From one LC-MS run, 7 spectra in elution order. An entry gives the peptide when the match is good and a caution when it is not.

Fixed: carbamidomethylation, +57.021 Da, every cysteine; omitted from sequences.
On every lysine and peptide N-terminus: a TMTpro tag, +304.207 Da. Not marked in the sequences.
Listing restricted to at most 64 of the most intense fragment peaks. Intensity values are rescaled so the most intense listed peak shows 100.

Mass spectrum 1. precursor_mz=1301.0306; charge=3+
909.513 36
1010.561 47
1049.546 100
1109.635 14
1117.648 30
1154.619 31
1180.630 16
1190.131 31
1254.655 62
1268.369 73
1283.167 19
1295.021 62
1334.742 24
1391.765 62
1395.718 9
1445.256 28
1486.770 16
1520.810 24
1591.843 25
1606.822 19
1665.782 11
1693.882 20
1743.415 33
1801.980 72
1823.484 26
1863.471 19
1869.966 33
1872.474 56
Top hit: GVNIGGAGSYIY[+79.9663]EKPLAEGPQVTGPIEVPAAR isolated at M+2
Est. probability: 0.55
Lower-ranked matches: GVNIGGAGSY[+79.9663]IYEKPLAEGPQVTGPIEVPAAR isolated at M+2 (0.35)
Localization is not certain.
Peak assignments, assuming the first:
1049.546 → b14++
1801.980 → y18
1254.655 → b18++
1391.765 → y14
1010.561 → y10
909.513 → y9
1743.415 → b28++
1154.619 → b16++
1190.131 → b17++
1117.648 → y19++
1445.256 → b22++
1591.843 → y16
1520.810 → y15
1334.742 → y13
1693.882 → b27++
1283.167 → b19++
1486.770 → b23-H2O++
1180.630 → b10
1109.635 → y11
1665.782 → b13
1395.718 → b21++

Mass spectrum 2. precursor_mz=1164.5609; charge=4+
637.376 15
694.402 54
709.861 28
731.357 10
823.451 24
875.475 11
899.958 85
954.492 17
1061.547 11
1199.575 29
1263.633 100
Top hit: DNLIDAN[+0.9840]GGS[+79.9663]RPPWPPLEYQPYQSIYVGGMMEGEGK
Est. probability: 0.40
Lower-ranked matches: DNLIDANGGSRPPWPPLEY[+79.9663]QPYQSIYVGGMMEGEGK isolated at M+1 (0.05); DNLIDANGGSRPPWPPLEYQPY[+79.9663]QSIYVGGMMEGEGK isolated at M+1 (0.05); anything else (0.50)
Peak assignments, assuming the first:
694.402 → y4
1199.575 → y9
823.451 → y5
954.492 → y6
875.475 → b5
1061.547 → b7
731.357 → y11++

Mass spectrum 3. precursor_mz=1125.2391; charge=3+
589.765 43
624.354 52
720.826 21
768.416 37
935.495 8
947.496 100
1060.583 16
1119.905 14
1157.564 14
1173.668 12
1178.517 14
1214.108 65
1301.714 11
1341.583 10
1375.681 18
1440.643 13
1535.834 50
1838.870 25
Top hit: SFNNPAY[+79.9663]YVLEGVPHQLLPPEPPSPAR
Est. probability: 0.90
Peak assignments:
947.496 → y9
1214.108 → b18++
624.354 → y6
1535.834 → y14
768.416 → y14++
1838.870 → b13
1375.681 → b21++
1060.583 → y10
1178.517 → b7
1157.564 → b17++
1440.643 → b9
1173.668 → y11
1301.714 → y12
1341.583 → b8
935.495 → b6

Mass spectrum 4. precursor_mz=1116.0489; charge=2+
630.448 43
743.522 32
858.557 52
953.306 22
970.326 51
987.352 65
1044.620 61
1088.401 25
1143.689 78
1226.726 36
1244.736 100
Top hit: VLLLDGEVTPY[+79.9663]ANTNNN
Est. probability: 0.85
Lower-ranked matches: VLLLDGEVTPYANT[+79.9663]NNN (0.05)
Localization is not certain.
Peak assignments, assuming the first:
1244.736 → b9
1143.689 → b8
987.352 → y8
1044.620 → b7
858.557 → b5
970.326 → y8-NH3
630.448 → b3
1226.726 → b9-H2O
1088.401 → y9

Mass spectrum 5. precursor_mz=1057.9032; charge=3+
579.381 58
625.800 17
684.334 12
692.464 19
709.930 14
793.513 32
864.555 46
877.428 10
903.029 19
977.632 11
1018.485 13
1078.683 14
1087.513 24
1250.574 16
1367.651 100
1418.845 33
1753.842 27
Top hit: TAGIY[+79.9663]GASYVPFAAPATATIATLQK
Est. probability: 0.85
Lower-ranked matches: anything else (0.15)
Peak assignments:
1367.651 → b10
579.381 → y2
864.555 → y5
1418.845 → y11
793.513 → y4
1753.842 → b14
1087.513 → b8-H2O
692.464 → y3
903.029 → y15++
1250.574 → b9-H2O
1078.683 → y7
709.930 → y11++
1018.485 → b7
977.632 → y6

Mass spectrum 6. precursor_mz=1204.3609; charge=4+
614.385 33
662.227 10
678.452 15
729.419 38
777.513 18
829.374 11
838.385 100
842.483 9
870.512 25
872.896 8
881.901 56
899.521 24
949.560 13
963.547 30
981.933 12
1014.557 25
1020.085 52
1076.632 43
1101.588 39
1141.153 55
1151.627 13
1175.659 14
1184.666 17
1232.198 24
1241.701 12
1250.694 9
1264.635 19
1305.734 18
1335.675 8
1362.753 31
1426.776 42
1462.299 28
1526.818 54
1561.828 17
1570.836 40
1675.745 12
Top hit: FLLVGDSDVGKGEILESLQDGAAES[+79.9663]PYAYSN[+0.9840]GIDYK
Est. probability: 0.85
Lower-ranked matches: anything else (0.15)
Peak assignments:
881.901 → y12++
1141.153 → b16++
1526.818 → b24++
1020.085 → b14++
1076.632 → b15++
1426.776 → b22++
1101.588 → y7
729.419 → y3
614.385 → y2
1362.753 → b20++
963.547 → b13++
1462.299 → b23++
870.512 → b11++
1014.557 → y6
899.521 → y5
1232.198 → b18-H2O++
1264.635 → y8
777.513 → b4
1184.666 → b17++
678.452 → b3
1175.659 → b17-H2O++
1151.627 → b8
949.560 → b6
981.933 → y14++
842.483 → y4
1250.694 → b9
872.896 → y12-H2O++
1335.675 → y9

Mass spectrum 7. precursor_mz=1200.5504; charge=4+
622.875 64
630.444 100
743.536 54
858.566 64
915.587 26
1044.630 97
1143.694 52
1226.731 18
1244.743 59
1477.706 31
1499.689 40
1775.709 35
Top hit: VLLLDGEVTPY[+79.9663]AN[+0.9840]T[+79.9663]NNNAVDCNQVQLPQSDSSLQSLETSV isolated at M+1
Est. probability: 0.10
Lower-ranked matches: VLLLDGEVTPY[+79.9663]ANT[+79.9663]N[+0.9840]NNAVDCNQVQLPQSDSSLQSLETSV isolated at M+1 (0.10); VLLLDGEVTPY[+79.9663]ANT[+79.9663]NN[+0.9840]NAVDCNQVQLPQSDSSLQSLETSV isolated at M+1 (0.10); VLLLDGEVTPY[+79.9663]ANT[+79.9663]NNNAVDCN[+0.9840]QVQLPQSDSSLQSLETSV isolated at M+1 (0.10); anything else (0.60)
Peak assignments, assuming the first:
1044.630 → b7
858.566 → b5
1244.743 → b9
743.536 → b4
1143.694 → b8
1477.706 → y14
915.587 → b6
1226.731 → b9-H2O

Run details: The specimen is from Homo sapiens. Phosphoproteomics study of how lung adenocarcinoma cells with ROS1 fusions adapt their signalling shortly after ALK/ROS1 kinase inhibition, focusing on Mig6 and EGFR feedback. Patient-derived ROS1 fusion cells (Cuto28) were treated with DMSO, afatinib, crizotinib or entrectinib, alone or combined with afatinib, in triplicate. The samples were TMT-multiplexed with a pooled boosting channel and profiled for tyrosine and global phosphorylation. Conditions of this sample: strain: Cuto28 (ROS1 fusion lung adenocarcinoma cell line); material: cells. Enzyme used for proteolysis: trypsin. The mass spectrometer was Q Exactive.